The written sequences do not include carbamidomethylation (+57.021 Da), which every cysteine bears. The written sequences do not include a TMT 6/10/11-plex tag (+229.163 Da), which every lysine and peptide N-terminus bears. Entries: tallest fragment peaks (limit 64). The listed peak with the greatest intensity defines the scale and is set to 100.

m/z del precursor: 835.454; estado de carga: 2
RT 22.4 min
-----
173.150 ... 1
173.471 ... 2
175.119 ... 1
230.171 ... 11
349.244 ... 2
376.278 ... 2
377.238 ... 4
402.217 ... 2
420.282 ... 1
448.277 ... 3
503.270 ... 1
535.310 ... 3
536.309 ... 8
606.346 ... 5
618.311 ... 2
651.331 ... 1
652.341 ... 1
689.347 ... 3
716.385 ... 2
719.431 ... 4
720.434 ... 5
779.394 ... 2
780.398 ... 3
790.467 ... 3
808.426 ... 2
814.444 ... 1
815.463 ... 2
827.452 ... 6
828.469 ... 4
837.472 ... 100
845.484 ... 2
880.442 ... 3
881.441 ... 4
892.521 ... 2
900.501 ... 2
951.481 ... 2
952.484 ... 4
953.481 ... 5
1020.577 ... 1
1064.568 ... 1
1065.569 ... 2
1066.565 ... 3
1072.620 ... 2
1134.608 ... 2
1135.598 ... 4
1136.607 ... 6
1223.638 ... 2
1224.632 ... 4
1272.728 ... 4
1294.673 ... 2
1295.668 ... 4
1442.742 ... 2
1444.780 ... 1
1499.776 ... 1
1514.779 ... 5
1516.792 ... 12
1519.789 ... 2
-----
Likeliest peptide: FASALATGADCK
ID confidence: secure
Could also be: n/a
Mods: only the fixed ones; Intensity explained: 23%; Bonds covered: 10 of 11
Peak labels: 376.28 (y1+), 536.31 (y2+), 651.33 (y3+), 779.39 (y5+), 880.44 (y6+), 951.48 (y7+), 1064.57 (y8+), 1135.60 (y9+), 377.24 (b1+), 448.28 (b2+), 535.31 (b3+), 606.35 (b4+), 719.43 (b5+), 790.47 (b6+), 1134.61 (b10+), 349.24 (a1+), 420.28 (a2+), 230.17 (tag ion)

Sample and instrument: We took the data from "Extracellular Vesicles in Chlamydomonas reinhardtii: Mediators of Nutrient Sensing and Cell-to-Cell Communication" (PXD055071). This one is from Chlamydomonas reinhardtii. The sample: material: extracellular vesicles from culture medium. The sample was digested using trypsin. Peptides were fragmented with HCD and the spectra were recorded on Orbitrap Fusion.